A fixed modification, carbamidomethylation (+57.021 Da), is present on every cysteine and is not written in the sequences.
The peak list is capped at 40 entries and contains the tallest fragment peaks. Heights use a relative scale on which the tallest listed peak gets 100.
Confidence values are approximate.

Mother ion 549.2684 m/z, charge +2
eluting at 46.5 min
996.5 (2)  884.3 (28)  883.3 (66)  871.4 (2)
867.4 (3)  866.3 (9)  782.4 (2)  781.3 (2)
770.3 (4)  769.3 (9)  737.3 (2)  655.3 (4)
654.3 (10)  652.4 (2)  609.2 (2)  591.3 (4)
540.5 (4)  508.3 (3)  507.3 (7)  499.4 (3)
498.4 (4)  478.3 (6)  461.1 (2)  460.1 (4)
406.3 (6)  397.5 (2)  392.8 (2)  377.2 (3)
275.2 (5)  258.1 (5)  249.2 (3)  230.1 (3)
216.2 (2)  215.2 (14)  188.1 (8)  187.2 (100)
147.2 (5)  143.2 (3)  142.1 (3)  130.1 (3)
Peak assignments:
y1-NH3 130.1
y1 147.2
a2 187.2
b2 215.2
y2-NH3 258.1
y2 275.2
y3 406.3
y4 507.3
y4 13C 508.3
b5 591.3
y5 654.3
y5 13C 655.3
y6 769.3
y6 13C 770.3
y7-NH3 866.3
y7-NH3 13C 867.4
y7 883.3
y7 13C 884.3
y8 996.5
Leading candidate: TINDFTMQK [very high, 99%]
Modified residues: none
Theoretical neutral mass: 1096.5223 Da
Mass error: -0.0 ppm
Share of listed intensity explained: 81%
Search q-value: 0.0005
Order not fixed by the main ion series: none

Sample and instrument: The sample analysed here came from Danio rerio. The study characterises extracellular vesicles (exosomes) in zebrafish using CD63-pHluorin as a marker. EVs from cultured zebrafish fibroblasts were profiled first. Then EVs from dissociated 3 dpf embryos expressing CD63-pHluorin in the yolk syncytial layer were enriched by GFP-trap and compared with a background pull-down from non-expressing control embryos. Sample conditions: material: extracellular vesicles. The protease here was trypsin. The instrument in this experiment was LTQ Orbitrap; ions were fragmented by HCD. Expect fragment mass errors of up to 0.5 m/z.